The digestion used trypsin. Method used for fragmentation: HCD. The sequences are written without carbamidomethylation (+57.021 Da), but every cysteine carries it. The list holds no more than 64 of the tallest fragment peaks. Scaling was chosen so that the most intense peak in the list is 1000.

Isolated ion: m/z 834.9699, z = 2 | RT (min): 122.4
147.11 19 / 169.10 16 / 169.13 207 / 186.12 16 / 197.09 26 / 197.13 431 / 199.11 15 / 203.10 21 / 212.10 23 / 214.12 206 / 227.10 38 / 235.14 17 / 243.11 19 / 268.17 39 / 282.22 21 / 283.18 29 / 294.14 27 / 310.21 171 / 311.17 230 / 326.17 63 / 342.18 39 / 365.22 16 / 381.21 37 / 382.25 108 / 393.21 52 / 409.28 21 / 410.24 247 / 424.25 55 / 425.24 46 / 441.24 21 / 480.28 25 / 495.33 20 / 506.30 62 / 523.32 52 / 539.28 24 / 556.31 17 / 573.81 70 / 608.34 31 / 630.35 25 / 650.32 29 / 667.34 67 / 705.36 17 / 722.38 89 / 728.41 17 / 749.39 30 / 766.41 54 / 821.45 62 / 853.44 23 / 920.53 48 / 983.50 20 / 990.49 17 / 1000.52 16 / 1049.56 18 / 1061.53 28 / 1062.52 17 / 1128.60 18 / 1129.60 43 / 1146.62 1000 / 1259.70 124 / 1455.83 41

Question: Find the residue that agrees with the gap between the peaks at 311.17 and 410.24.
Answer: Delta = 99.07; match: valine (V) (residue mass 99.07).

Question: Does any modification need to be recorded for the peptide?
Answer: Modifications to report: none.

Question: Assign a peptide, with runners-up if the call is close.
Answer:
1. VNPVIPEVVNQVSFK - firm

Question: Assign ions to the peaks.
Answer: y1 147.11, y3 381.21, y4 480.28, y5 608.34, y6 722.38, y7 821.45, y8 920.53, y9 1049.56, y10 1146.62, y10^2 573.81, y11 1259.70, y11^2 630.35, y13 1455.83, y13^2 728.41, b2 214.12, b3 311.17, b4 410.24, b5 523.32, y6-17 705.36, y10-18 1128.60, y10-17 1129.60, b2-17 197.09, b3-17 294.14, b4-17 393.21, b5-17 506.30, a2 186.12, a3 283.18, a4 382.25, a5 495.33, internal PV-28 169.13, internal PV 197.13, internal PE-28 199.11, internal NP 212.10, internal PE 227.10, internal NQ 243.11, internal PVI 310.21, internal PEV 326.17, internal VNQ 342.18, internal NPVI 424.25, internal PEVV 425.24, internal VVNQ 441.24, internal PEVVN 539.28, internal PEVVNQ 667.34

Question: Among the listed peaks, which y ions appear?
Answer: y1, y3, y4, y5, y6, y7, y8, y9, y10, y11 and y13.